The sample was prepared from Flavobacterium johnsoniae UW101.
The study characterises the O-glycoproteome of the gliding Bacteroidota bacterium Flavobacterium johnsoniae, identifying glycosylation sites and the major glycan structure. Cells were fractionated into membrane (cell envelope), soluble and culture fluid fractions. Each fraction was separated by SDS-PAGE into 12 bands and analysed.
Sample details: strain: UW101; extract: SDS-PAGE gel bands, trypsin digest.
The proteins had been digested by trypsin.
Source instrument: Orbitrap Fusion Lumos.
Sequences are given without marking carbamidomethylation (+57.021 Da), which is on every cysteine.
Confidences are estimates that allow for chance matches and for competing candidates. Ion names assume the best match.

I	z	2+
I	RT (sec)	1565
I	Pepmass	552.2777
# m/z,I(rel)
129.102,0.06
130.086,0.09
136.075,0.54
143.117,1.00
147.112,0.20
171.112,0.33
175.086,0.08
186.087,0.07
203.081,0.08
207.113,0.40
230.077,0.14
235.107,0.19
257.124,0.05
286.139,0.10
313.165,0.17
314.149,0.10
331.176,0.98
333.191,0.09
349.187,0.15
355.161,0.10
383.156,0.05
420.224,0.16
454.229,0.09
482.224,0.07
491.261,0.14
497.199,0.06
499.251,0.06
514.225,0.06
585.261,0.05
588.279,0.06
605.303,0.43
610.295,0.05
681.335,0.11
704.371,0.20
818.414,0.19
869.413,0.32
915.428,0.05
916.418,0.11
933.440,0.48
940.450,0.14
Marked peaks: 143.117 -> a2+, 331.176 -> y2-H2O+, 933.440 -> y8+, 605.303 -> y5+, 171.112 -> b2+, 147.112 -> y1+, 704.371 -> y6+, 818.414 -> y7+, 420.224 -> y3+, 349.187 -> y2+, 491.261 -> y4+, 230.077 -> int(DN), 916.418 -> y8-NH3+, 286.139 -> b3+, 130.086 -> y1-NH3+, 482.224 -> b5-NH3+, 186.087 -> int(NA), 129.102 -> y1-H2O+, 588.279 -> y5-NH3+, 499.251 -> b5+, 915.428 -> y8-H2O+, 257.124 -> int(NAA), 383.156 -> b4-NH3+
Suggested sequence: GLDNVNAAW[Oxidation]K
Confidence: 75%
Next best: something unlisted 25%